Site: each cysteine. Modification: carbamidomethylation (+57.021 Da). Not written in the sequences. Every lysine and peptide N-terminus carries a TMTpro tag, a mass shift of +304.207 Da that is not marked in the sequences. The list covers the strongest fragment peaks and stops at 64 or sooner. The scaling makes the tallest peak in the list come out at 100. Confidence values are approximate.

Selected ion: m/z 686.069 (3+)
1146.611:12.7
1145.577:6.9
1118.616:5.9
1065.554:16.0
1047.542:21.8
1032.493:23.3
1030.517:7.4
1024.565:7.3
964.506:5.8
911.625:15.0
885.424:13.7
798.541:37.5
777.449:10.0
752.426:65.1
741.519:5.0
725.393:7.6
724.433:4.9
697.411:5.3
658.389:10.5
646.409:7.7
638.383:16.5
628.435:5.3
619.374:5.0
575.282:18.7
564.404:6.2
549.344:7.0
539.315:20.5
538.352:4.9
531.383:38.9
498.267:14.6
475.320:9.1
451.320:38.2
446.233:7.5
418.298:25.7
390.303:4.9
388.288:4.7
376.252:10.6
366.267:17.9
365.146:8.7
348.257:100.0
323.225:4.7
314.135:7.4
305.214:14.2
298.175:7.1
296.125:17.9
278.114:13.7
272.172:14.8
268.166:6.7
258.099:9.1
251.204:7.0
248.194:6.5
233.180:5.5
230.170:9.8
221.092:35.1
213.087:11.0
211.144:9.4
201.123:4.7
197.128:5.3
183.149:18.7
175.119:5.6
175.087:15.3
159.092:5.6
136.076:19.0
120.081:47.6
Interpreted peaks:
- 175.119: y1+
- 272.172: y2+
- 498.267: y4+
- 725.393: y6+
- 885.424: y7+
- 1032.493: y8+
- 1145.577: y9+
- 418.298: b1+
- 531.383: b2+
- 628.435: b3+
- 741.519: b4+
- 798.541: b5+
- 911.625: b6+
- 390.303: a1+
- 268.166: int. PIG
- 120.081: Imm-F
- 305.214: whole tag
Putative IDs:
- IIPIGLLFCNLPEPR	99%
Mods: only the fixed ones
Calculated mass: 2055.1875 Da
Backbone bonds with an ion: 12 of 14
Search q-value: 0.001
Stretches of unproven order: N10-L11, P12-E13

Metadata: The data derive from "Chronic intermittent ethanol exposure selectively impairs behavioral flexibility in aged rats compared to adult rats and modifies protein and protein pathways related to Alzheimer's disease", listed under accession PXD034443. Source species: Rattus norvegicus. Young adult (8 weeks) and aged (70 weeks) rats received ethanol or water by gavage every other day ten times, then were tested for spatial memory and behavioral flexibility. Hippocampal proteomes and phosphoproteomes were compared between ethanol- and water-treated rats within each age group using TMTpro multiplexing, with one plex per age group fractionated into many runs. Sample conditions: material: hippocampus; time: young adult (8 weeks old at start); tmt mix: ethanol gavage and water gavage rats; fraction: 7. The proteins were cleaved with trypsin. These spectra were measured on Q Exactive HF.